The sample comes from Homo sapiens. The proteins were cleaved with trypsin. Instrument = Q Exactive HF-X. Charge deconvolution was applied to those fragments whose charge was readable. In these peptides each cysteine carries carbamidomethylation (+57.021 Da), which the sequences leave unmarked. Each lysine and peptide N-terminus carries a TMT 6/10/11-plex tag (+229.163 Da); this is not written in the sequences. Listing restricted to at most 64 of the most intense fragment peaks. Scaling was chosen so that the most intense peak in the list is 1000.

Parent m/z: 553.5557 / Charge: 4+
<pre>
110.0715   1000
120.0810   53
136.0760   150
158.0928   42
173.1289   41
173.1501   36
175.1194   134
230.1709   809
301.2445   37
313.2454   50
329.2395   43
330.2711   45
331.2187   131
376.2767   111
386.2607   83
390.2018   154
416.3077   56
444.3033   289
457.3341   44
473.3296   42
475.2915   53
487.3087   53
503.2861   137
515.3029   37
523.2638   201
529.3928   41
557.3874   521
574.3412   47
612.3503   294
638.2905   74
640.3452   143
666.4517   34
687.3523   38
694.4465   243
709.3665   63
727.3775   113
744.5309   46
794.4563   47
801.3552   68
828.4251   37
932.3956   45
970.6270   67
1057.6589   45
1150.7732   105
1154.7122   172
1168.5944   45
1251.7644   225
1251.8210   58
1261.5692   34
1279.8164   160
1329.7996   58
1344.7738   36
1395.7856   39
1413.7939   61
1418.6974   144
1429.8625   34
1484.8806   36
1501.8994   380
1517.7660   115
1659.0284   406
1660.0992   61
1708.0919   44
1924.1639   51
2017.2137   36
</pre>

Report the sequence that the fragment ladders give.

At charge 4+, a precursor m/z of 553.5557 gives a neutral mass of 2210.194 Da.

We read the y series from the C-terminus, starting from water plus a proton (19.018):
y1 175.1194: +156.1016 = R
y(n) 523.2638: +348.1444 = residues left unassigned
y(n) 638.2905: +115.0267 = D
y(n) 801.3552: +163.0647 = Y
y(n) 932.3956: +131.0404 = M
y(n) 1418.6974: +486.3018 = a gap that could be E + K(+229.16)
y(n) 1517.7660: +99.0686 = V
From the final y ion to the whole peptide (MH+): 693.43 = residues left unassigned

b series from the N-terminal end, starting value H+ (1.007):
b1 331.2187: +330.2114 = T with the terminal +229.16
b2 444.3033: +113.0846 = L/I
b3 557.3874: +113.0841 = L/I
b4 694.4465: +137.0591 = H
b6 1150.7732: +456.3267 = a gap that could be K(+229.16) + V
b7 1279.8164: +129.0432 = E

Given the precursor mass, the b ion at 1150.7732 and the y ion at 1418.6974 break bonds that are 357.26 apart: K(+229.16)

What the steps support is TLLHVKEMYD<348.1444>R; they leave the rest open. Any L could be I.

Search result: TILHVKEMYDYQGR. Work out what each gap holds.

The gap of 348.1444 is YQG, calculated 348.143.
Its calculated mass is 2210.192 Da, and the precursor gives 2210.194.

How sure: 0.99
Ions assigned:
mz,ion
110.07,imm(H)
136.08,imm(Y)
158.09,y1-NH3
175.12,y1
230.17,intact tag
331.22,b1
416.31,a2
444.30,b2
457.33,internal VK
487.31,internal KE
523.26,y4
529.39,a3
557.39,b3
638.29,y5
666.45,a4
694.45,b4
801.36,y6
932.40,y7
1150.77,b6
1251.82,a7
1279.82,b7
1418.70,y9
1517.77,y10